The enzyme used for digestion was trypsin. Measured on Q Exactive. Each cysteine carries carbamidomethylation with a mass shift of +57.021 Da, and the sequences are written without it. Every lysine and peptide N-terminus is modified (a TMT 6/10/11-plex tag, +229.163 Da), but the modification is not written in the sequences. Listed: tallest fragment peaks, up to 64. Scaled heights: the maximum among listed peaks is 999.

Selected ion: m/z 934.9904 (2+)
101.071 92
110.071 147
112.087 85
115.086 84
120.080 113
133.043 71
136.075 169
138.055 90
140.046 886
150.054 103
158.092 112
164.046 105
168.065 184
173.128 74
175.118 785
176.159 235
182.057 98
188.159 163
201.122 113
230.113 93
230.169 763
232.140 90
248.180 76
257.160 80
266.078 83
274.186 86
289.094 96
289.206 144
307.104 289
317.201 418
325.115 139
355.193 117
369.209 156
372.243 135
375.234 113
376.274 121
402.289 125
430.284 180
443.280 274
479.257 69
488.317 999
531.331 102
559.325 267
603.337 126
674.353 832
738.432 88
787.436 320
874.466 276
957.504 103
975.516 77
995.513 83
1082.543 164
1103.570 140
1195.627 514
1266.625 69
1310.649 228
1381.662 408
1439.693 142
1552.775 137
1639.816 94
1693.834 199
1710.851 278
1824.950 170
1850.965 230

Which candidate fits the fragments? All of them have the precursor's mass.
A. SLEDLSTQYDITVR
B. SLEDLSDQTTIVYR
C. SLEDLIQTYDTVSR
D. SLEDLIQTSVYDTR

A: SLEDLSTQYDITVR.

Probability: 0.99
Peak annotations: 101.071: imm Q, 112.087: imm R-NH3, 136.075: imm Y, 158.092: y1-NH3, 173.128: LS-CO internal, 175.118: y1, 201.122: LS internal, 230.113: TQ internal, 230.169: intact tag, 257.160: y2-NH3, 274.186: y2, 289.206: a1, 317.201: b1, 375.234: y3, 402.289: a2, 430.284: b2, 488.317: y4, 531.331: a3, 559.325: b3, 603.337: y5, 674.353: b4, 787.436: b5, 874.466: b6, 957.504: b7-H2O, 975.516: b7, 995.513: y8, 1082.543: y9, 1103.570: b8, 1195.627: y10, 1266.625: b9, 1310.649: y11, 1381.662: b10, 1439.693: y12, 1552.775: y13